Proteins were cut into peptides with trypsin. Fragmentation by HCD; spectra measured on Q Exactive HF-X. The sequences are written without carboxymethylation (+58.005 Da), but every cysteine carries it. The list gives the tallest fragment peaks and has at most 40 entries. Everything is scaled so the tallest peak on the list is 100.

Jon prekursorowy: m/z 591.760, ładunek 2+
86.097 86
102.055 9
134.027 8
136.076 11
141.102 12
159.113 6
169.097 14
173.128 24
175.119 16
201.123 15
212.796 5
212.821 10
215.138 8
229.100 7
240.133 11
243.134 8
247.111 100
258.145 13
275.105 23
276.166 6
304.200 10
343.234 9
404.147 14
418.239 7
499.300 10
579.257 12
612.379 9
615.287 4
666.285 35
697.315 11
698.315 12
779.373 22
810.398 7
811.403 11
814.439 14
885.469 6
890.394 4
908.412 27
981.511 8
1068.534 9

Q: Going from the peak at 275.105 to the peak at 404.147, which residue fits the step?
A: Difference 129.042, in line with glutamate (E) (residue mass 129.043).

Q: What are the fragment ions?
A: 175.119: y1 +R, 418.239: y4 +GSV, 579.257: y5 +C, 666.285: y6 +S, 779.373: y7 +L, 908.412: y8 +E, 275.105: b2 +CI, 404.147: b3 +E, 890.394: y8-H2O, 134.027: a1, 247.111: a2, 173.128: int. LS-CO, 201.123: int. LS, 215.138: int. IE-CO, 243.134: int. IE, 86.097: imm L/I, 102.055: imm E

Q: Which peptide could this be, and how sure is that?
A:
- CIELSCGSVR (99%)

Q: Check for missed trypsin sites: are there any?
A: Count: 0.